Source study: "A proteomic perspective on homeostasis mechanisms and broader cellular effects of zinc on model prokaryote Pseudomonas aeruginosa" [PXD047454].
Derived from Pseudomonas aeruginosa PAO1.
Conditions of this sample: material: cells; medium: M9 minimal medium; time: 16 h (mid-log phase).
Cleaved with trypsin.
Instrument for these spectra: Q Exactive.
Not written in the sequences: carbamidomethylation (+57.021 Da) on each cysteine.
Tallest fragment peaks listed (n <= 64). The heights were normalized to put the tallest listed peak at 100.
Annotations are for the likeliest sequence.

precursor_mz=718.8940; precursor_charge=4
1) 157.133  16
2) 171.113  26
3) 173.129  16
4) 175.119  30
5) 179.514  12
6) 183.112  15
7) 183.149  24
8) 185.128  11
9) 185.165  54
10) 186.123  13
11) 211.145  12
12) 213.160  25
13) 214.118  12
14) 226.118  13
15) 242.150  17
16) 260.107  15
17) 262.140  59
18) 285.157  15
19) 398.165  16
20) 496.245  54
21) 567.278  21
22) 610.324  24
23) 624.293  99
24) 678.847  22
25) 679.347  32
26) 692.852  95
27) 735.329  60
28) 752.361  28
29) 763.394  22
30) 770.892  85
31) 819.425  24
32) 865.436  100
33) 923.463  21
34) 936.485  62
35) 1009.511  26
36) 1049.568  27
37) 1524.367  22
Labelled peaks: 157.133 = int. IA-CO; 171.113 = b2; 185.128 = int. IA; 185.165 = int. LV-CO; 213.160 = int. LV; 226.118 = int. PQ; 242.150 = int. LQ; 262.140 = y2; 285.157 = int. QVG; 398.165 = int. PGNE; 496.245 = y4; 567.278 = y5; 610.324 = int. PGNELV; 624.293 = y6; 735.329 = y7-NH3; 752.361 = y7; 763.394 = b8-NH3; 865.436 = y8; 936.485 = y9; 1049.568 = y10
Best match: VAPGNELVIAHGNGPQVGLLALQGAAYDK
ID confidence: 90%
PTMs: none; Molecular formula: C128H206N36O39; Calculated monoisotopic mass: 2871.5243 Da; Intensity explained: 61%; Organism: Pseudomonas aeruginosa; Precursor neutral mass: 2871.547 Da